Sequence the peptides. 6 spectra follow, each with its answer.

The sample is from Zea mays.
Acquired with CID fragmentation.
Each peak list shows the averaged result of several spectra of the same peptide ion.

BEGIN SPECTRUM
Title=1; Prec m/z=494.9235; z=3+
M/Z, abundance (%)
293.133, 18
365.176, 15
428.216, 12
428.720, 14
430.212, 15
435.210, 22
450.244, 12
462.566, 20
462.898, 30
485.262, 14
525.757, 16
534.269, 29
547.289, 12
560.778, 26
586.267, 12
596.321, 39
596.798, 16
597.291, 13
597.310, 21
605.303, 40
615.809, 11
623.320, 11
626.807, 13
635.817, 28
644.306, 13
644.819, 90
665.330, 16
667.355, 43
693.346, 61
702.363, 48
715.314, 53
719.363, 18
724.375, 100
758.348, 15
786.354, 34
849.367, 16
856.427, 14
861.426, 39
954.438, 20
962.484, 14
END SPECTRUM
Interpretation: PPPAASTHGAGAGVHR, 0.99
Chemical formula: C63H99N23O19
Intensity explained: 50%
Stretches of unproven order: P3-A4, A5-S6, G11-R16
Annotated peaks:
430.212 → y14^3
435.210 → b10-18^2
462.566 → y15^3
462.898 → y15^3 13C
560.778 → y12^2
596.321 → y6
635.817 → y14-18^2
644.819 → y14^2
667.355 → y7
693.346 → y15^2
724.375 → y8
861.426 → y9
962.484 → y10

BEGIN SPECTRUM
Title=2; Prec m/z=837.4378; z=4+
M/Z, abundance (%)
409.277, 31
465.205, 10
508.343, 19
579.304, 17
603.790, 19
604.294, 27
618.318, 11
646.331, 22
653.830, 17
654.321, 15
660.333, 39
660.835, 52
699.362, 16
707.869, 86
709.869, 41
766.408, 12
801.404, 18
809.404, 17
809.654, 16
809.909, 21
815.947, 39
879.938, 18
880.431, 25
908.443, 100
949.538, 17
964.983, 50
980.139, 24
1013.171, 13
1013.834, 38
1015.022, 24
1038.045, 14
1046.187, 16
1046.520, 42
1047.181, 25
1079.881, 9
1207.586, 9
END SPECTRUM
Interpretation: LPVVVYYHGGAYVIGSAADPMTHGYLNALVAK, 0.90
Chemical formula: C156H236N38O42S
Intensity explained: 60%
Stretches of unproven order: L1-P2, Y6-Y12, S16-D19, P20-K32
Annotated peaks:
409.277 → b4
508.343 → b5
660.333 → b12^2
660.835 → b12^2 13C
699.362 → y13-17^2
707.869 → y13^2
709.869 → b13^2
766.408 → b14^2
879.938 → y17^2
880.431 → y17^2 13C
908.443 → y18^2
964.983 → y19^2
980.139 → y28^3
1013.171 → y29^3
1046.187 → y30^3
1046.520 → y30^3 13C

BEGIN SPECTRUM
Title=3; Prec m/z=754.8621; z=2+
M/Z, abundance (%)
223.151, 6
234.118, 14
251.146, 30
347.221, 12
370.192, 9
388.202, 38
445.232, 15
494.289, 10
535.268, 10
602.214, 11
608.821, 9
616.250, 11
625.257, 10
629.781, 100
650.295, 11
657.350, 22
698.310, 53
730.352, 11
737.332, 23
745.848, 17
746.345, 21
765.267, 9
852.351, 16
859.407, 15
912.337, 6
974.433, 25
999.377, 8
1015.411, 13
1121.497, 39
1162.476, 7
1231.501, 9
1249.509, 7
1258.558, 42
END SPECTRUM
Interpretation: LHHFDSDYFSIK, 0.99
Chemical formula: C71H97N17O20
Intensity explained: 87%
Stretches of unproven order: I11-K12
Annotated peaks:
223.151 → a2
251.146 → b2
347.221 → y3
370.192 → b3-18
388.202 → b3
494.289 → y4
535.268 → b4
616.250 → b10-18^2
625.257 → b10^2
629.781 → y10^2
650.295 → b5
657.350 → y5
698.310 → y11^2
737.332 → b6
745.848 → precursor-18^2
746.345 → precursor-18^2 13C
852.351 → b7
859.407 → y7
974.433 → y8
1015.411 → b8
1121.497 → y9
1162.476 → b9
1231.501 → b10-18
1249.509 → b10
1258.558 → y10

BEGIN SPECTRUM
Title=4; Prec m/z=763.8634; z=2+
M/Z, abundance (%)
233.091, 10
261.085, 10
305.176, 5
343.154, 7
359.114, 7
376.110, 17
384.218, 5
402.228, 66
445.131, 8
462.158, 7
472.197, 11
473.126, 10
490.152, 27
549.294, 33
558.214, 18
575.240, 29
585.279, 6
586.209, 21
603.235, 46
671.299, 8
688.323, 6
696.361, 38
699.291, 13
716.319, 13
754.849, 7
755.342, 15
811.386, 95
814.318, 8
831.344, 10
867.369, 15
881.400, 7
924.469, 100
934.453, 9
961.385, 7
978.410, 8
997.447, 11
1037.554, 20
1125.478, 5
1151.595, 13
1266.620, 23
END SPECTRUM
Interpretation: MEDNLLDFFPSAK, 0.99
Chemical formula: C69H103N15O22S
Intensity explained: 89%
Stretches of unproven order: M1-E2, S11-K13
Annotated peaks:
233.091 → a2
261.085 → b2
305.176 → y3
343.154 → internal DNL
359.114 → internal EDN
376.110 → b3
384.218 → y4-18
402.228 → y4
462.158 → a4
472.197 → internal EDNL
473.126 → b4-17
490.152 → b4
549.294 → y5
575.240 → a5
586.209 → b5-17
603.235 → b5
688.323 → a6
696.361 → y6
699.291 → b6-17
716.319 → b6
754.849 → precursor-18^2
755.342 → precursor-17^2
811.386 → y7
814.318 → b7-17
831.344 → b7
924.469 → y8
961.385 → b8-17
978.410 → b8
1037.554 → y9
1125.478 → b9
1151.595 → y10
1266.620 → y11

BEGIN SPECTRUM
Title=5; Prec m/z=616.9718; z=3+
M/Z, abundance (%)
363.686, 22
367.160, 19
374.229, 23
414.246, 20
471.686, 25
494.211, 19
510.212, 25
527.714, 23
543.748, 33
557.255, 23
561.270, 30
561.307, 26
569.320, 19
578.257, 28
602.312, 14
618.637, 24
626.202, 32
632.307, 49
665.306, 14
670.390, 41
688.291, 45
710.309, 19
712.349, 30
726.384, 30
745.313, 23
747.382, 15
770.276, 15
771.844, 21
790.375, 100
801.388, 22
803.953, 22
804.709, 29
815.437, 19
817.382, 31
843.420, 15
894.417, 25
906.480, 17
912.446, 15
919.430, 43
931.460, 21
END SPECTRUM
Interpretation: LSSAEISELESAAM(+15.99)AAPR, 0.90
Chemical formula: C76H129N21O30S
Intensity explained: 30%
Stretches of unproven order: L1-E8, S11-A12, A15-R18
Annotated peaks:
414.246 → y4
561.270 → y5
632.307 → y6
726.384 → y8-64
790.375 → y8
817.382 → b8
912.446 → b9-18
919.430 → y9

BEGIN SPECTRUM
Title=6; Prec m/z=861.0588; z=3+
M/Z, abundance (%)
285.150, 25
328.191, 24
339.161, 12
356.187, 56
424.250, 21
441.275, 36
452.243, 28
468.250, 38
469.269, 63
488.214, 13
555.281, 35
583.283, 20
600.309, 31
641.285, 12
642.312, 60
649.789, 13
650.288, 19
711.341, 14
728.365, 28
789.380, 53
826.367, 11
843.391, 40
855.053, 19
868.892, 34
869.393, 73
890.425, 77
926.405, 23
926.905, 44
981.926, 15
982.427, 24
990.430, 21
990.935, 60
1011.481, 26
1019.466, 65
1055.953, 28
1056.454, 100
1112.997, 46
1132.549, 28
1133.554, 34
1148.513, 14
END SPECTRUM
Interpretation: LGN(+0.98)ALMQ(+0.98)DPAMSSMLETFSSPSHK, 0.99
Chemical formula: C109H173N27O39S3
Intensity explained: 56%
Stretches of unproven order: L1-N3, M6-Q7, P9-M14, P21-K24
Annotated peaks:
339.161 → b4-18
452.243 → b5-18
468.250 → y4
555.281 → y5
583.283 → b6-18
642.312 → y6
789.380 → y7
855.053 → precursor-18^3
868.892 → y16^2
890.425 → y8
926.405 → y17^2
926.905 → y17^2 13C
981.926 → y18-18^2
982.427 → y18-18^2 13C
1019.466 → y9
1056.454 → y19^2
1112.997 → y20^2
1132.549 → y10
1133.554 → y10 13C
1148.513 → y21^2